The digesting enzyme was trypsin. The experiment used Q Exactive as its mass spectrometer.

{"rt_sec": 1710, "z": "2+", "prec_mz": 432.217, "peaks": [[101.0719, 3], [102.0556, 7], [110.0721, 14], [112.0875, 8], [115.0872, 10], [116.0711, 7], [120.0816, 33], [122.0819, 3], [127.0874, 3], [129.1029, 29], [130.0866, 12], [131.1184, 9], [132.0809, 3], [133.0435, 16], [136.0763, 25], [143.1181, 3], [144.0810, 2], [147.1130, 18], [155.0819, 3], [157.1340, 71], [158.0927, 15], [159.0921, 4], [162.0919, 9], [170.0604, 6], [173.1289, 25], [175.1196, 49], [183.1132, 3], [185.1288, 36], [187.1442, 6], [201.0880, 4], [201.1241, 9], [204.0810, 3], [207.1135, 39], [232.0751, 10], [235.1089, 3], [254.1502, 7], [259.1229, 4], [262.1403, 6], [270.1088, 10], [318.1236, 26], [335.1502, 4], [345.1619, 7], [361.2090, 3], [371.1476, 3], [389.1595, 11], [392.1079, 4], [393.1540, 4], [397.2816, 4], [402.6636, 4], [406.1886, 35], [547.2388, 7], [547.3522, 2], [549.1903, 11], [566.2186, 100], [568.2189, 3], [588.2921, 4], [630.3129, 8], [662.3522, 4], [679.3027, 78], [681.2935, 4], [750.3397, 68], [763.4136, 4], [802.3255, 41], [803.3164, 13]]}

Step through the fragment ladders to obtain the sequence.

With m/z 432.217 and charge 2+, the precursor has a neutral mass of 862.419 Da.

y-ion series, C-terminus onward, starting at 19.018 (water plus a proton):
y1 175.1196: +156.1018 = R
y2 335.1502: +160.0306 = C(+57.02)
y3 406.1886: +71.0384 = A
y4 566.2186: +160.0300 = C(+57.02)
y5 679.3027: +113.0841 = L/I
y6 750.3397: +71.0370 = A
Subtract the last y ion from the whole peptide (MH+): 113.09 = L/I

Spectrum assigned to LALC(+57.02)AC(+57.02)R (calc. 862.415 Da). These steps cannot tell L from I.

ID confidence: high
Peak labels: 112.0875 (imm R-NH3) | 133.0435 (imm C(cam)) | 157.1340 (a2) | 158.0927 (y1-NH3) | 175.1196 (y1) | 185.1288 (b2) | 204.0810 (C(+57.02)A-CO internal) | 232.0751 (C(+57.02)A internal) | 318.1236 (y2-NH3) | 335.1502 (y2) | 345.1619 (ALC(+57.02) internal) | 389.1595 (y3-NH3) | 392.1079 (C(+57.02)AC(+57.02) internal) | 406.1886 (y3) | 549.1903 (y4-NH3) | 566.2186 (y4) | 679.3027 (y5) | 750.3397 (y6)